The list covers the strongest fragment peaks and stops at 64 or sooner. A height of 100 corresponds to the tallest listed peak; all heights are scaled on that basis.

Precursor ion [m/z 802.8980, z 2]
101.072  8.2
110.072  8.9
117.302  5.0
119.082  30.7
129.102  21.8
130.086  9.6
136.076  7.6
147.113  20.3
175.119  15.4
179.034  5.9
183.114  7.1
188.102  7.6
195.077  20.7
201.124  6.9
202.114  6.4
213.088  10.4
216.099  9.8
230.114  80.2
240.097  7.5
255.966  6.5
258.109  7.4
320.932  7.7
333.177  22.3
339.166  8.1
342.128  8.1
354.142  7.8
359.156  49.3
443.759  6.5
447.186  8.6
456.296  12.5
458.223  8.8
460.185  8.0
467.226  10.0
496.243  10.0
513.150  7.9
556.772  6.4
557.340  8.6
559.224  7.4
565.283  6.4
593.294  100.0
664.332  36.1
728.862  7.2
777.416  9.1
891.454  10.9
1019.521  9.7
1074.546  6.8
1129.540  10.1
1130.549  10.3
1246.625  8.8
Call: TQEVQQNLAPYGEK, confident
Molecular formula: C69H109N19O25
Calculated monoisotopic mass: 1603.7842 Da
Error: -1.7 ppm
Explained intensity: 64%
Bond coverage: 11 of 13
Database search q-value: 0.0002
Protein match: Apolipoprotein A-IV (LOC106569632, A0A1S3M1D4)
Residues: 215-228
Protein's organism: Salmo salar
Assignments:
| m/z | ion |
|---|---|
| 101.072 | immonium Q |
| 129.102 | y1-H2O |
| 130.086 | y1-NH3 |
| 136.076 | immonium Y |
| 147.113 | y1 |
| 213.088 | b2-NH3 |
| 230.114 | b2 |
| 240.097 | QE-H2O internal |
| 258.109 | QE internal |
| 333.177 | y3 |
| 342.128 | b3-NH3 |
| 359.156 | b3 |
| 447.186 | PYGE internal |
| 458.223 | b4 |
| 496.243 | y4 |
| 565.283 | y10-H2O++ |
| 593.294 | y5 |
| 664.332 | y6 |
| 777.416 | y7 |
| 891.454 | y8 |
| 1019.521 | y9 |
| 1130.549 | y10-NH3 |

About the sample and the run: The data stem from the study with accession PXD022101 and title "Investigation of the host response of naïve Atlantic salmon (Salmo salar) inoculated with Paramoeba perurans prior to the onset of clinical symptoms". The sample was prepared from Salmo salar. Sample details: material: blood serum. Protease for the digest: trypsin. Fragmentation: HCD; instrument: Q Exactive.